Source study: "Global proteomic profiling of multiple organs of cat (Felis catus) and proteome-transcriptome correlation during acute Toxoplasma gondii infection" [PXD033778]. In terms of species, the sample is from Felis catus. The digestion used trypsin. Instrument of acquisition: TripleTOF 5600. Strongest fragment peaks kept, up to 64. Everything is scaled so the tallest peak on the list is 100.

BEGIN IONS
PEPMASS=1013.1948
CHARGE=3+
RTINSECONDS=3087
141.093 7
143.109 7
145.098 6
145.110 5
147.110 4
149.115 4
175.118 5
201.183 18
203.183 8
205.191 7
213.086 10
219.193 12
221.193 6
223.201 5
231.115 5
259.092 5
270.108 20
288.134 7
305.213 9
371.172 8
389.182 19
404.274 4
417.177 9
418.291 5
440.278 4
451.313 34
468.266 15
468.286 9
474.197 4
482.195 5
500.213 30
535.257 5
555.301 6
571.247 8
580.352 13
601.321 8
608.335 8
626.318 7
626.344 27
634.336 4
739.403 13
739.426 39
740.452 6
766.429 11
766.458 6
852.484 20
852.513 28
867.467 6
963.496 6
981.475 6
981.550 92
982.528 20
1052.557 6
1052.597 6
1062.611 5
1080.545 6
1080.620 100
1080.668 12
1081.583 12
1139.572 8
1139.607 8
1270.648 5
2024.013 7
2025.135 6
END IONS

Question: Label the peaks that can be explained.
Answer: 451.313 y1, 580.352 y2, 766.429 y3, 867.467 y4, 1052.557 y6, 1139.607 y7, 1270.648 y8, 468.266 b1, 555.301 b2, 626.344 b3, 739.426 b4, 852.513 b5, 981.550 b6, 1080.620 b7, 608.335 b3-H2O, 1062.611 b7-H2O, 440.278 a1, 213.086 internal PD, 231.115 internal VM, 270.108 internal PDG, 288.134 internal TW, 389.182 internal AVMS, 417.177 internal TWE, 305.213 intact tag

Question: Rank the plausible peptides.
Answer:
  [iTRAQ8plex]-YSALIEVPDGFTAVMSANTWEK[iTRAQ8plex] (confidence 0.99)